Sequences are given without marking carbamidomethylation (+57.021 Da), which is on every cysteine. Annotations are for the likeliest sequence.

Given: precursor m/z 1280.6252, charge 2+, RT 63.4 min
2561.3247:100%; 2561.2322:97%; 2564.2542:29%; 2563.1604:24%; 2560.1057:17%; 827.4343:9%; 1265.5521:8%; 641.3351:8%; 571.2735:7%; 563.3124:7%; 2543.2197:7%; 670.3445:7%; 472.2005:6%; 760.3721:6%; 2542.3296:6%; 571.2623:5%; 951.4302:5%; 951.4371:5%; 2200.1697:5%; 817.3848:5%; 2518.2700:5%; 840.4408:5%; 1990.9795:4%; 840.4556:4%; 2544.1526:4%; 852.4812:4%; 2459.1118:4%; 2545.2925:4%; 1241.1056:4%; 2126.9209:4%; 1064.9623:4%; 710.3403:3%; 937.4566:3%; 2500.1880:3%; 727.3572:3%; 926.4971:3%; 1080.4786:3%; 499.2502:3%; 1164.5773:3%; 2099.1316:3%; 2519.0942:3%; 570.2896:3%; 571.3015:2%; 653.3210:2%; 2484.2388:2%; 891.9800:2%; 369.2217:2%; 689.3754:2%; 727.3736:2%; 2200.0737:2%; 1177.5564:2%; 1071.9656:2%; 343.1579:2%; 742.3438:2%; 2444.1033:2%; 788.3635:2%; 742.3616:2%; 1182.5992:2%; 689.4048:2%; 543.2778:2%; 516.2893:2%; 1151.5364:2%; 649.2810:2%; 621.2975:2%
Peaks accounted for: y4 570.2896, y5 +A 641.3351, y6 +M(ox) 788.3635, y7 +Y 951.4302, y8 +E 1080.4786, y10 +NA 1265.5521, b3 +DNI 343.1579, b4 +E 472.2005, b5 +V 571.2735, b6 +V 670.3445, b7 +G 727.3572, b8 +I 840.4408, b11 +NDL 1182.5992, b18 1990.9795, y19-H2O 2200.0737, b6-NH3 653.3210, b7-NH3 710.3403, b9-NH3 937.4566, b11-H2O 1164.5773, a5 543.2778
Sequence: DNIEVVGINDLINAEYM(ox)AYM(ox)LK, high, 99%
Intensity explained: 17%
Bonds covered: 13 of 21
Protein: Glyceraldehyde-3-phosphate dehydrogenase (gap, A0A3M7L5I1)
Taxon: Chryseobacterium nematophagum

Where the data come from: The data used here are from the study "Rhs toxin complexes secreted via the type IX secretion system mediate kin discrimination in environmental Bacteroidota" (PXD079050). Species of origin: Chryseobacterium nematophagum. The sample: material: culture supernatant (secreted proteins); time: overnight culture; extract: TCA precipitation. Peptides were produced with trypsin as the protease. Data acquired on timsTOF HT.